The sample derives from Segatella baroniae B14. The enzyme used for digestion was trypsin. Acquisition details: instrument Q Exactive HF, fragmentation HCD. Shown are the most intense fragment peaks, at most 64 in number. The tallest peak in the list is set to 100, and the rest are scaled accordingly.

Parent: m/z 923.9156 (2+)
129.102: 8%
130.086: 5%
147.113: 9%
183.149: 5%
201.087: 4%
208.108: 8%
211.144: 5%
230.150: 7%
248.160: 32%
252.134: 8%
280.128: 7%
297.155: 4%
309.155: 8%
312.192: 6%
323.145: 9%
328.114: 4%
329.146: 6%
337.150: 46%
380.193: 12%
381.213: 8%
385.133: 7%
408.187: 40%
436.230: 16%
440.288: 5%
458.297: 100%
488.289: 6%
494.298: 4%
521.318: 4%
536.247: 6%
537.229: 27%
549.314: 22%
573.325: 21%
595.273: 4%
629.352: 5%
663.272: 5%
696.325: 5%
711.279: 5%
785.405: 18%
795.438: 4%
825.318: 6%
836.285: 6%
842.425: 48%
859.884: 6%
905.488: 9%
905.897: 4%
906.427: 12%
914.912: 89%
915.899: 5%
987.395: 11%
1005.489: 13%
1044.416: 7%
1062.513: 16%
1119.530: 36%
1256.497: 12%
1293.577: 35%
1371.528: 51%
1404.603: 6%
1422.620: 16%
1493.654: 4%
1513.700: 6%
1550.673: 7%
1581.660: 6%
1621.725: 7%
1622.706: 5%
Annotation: 147.113 is y(1) +K, 248.160 is y(2) +T, 458.297 is y(4) +PI, 573.325 is y(5) +D, 785.405 is y(7) +PD, 842.425 is y(8) +G, 1005.489 is y(9) +Y, 1062.513 is y(10) +G, 1119.530 is y(11) +G, 1293.577 is y(12) +C[+71.0371], 1422.620 is y(13) +E, 1493.654 is y(14) +A, 1550.673 is y(15) +G, 1621.725 is y(16) +A, 859.884 is y(17)^2+ +P, 297.155 is b(3) +QPA, 129.102 is y(1)-H2O, 130.086 is y(1)-NH3, 230.150 is y(2)-H2O, 440.288 is y(4)-H2O, 1404.603 is y(13)-H2O, 208.108 is b(2)-H2O, 280.128 is b(3)-NH3, 337.150 is b(4)-NH3, 408.187 is b(5)-NH3, 536.247 is b(6)-H2O, 537.229 is b(6)-NH3, 711.279 is b(7)-NH3, 825.318 is b(9)-NH3, 987.395 is b(10)-H2O, 1044.416 is b(11)-H2O, 1256.497 is b(13)-H2O, 1371.528 is b(14)-H2O, 1581.660 is b(16)-H2O, 914.912 is prec-H2O^2+, 183.149 is int(PI-CO), 201.087 is int(AE), 211.144 is int(PI), 312.192 is int(PIT), 328.114 is int(PDD), 329.146 is int(AGAE), 385.133 is int(GPDD)
Possible sequences:
* QPAGAEC[+71.0371]GGYGPDDPITK (0.90)
Modified residues: propionamide on C7; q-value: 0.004; Protein match: YARHG domain-containing protein (PBR_0857, D8E0N2); Location: 535-552; Protein's organism: Segatella baroniae; Measured neutral mass: 1845.817 Da; Order not shown by the fragments: P12-D13, P15-I16